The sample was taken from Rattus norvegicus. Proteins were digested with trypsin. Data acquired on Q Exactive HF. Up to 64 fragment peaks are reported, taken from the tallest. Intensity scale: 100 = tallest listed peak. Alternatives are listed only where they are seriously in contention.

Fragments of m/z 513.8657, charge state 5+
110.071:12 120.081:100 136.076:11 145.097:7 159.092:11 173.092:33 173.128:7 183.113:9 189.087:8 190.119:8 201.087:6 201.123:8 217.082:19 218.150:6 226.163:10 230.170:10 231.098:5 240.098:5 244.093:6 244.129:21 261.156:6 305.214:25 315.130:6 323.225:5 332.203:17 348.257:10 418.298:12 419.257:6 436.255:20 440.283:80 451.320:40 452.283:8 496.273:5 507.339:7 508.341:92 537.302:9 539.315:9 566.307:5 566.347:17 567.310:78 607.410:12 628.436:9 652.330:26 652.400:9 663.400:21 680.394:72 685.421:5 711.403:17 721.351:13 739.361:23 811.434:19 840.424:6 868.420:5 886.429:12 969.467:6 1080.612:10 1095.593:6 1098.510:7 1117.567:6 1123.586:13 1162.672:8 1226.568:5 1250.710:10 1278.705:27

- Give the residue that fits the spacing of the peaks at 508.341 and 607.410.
  A residue mass of 99.068, that of valine (V), matches the observed gap of 99.069.

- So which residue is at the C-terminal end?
  Lysine [K].

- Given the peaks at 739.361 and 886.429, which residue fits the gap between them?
  It works out to 147.068, which fits phenylalanine (F) (residue mass 147.068).

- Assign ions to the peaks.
  y1 = 451.320, y1²⁺ = 226.163, y2 = 508.341, y3 = 607.410, b1 = 436.255, b2 = 537.302, b3 = 652.330, b4 = 739.361, b5 = 886.429, b4-H2O = 721.351, b5-H2O = 868.420, b6-H2O = 969.467, b7-H2O = 1098.510, b8-H2O = 1226.568, int(QAD) = 315.130, imm. F = 120.081, intact tag = 305.214

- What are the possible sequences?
  [TMTpro]-MTDSFTEQADQVTAEVGK[TMTpro]
Assignment confidence: high, 99%